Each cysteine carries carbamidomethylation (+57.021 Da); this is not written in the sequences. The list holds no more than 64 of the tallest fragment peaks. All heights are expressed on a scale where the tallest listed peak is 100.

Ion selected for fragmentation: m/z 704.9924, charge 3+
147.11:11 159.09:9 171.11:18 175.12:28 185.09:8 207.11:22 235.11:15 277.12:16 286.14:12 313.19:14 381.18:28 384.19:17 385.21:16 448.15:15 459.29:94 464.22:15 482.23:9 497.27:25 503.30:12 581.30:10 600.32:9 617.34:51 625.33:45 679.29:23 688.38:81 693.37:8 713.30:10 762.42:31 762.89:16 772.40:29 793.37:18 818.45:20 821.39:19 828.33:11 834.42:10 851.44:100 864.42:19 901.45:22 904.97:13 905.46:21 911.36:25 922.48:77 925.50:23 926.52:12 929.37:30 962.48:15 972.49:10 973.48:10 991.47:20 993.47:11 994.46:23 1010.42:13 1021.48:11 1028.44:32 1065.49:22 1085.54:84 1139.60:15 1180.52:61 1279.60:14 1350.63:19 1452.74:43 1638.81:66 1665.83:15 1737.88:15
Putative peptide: TGECPPADTVYAYANSLQR
Confidence in the match: confident
Formula: C90H137N25O32S | Theoretical neutral mass: 2111.9582 Da | Error: -1.3 ppm | Share of listed intensity explained: 40% | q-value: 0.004 | Residues the ladder does not order: T1-C4, P5-D8, S16-Q18
Peak annotations: y7 851.44 | y9 1085.54 | y6 688.38 | y8 922.48 | y5 617.34 | b10 1028.44 | b9 929.37 | internal PPAD 381.18 | y1 175.12 | b9-H2O 911.36 | y8-NH3 905.46 | y15 1665.83 | b4 448.15 | b10-H2O 1010.42 | y4 503.30 | b8 828.33 | internal PPADTV 581.30 | y7-NH3 834.42 | y5-NH3 600.32

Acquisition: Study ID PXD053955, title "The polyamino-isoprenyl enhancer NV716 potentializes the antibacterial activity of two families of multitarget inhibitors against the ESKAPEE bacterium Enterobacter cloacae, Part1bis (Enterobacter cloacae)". Sample source (organism): Enterobacter cloacae. Sample conditions: strain: ATCC 23355; material: cell lysate; extract: streptavidin enrichment of click-labelled proteins. Digestion of the proteins employed trypsin. Measured on Q Exactive Plus. Peaks come from MaxQuant's processed lists, in which most multiply charged fragments are given as 1+.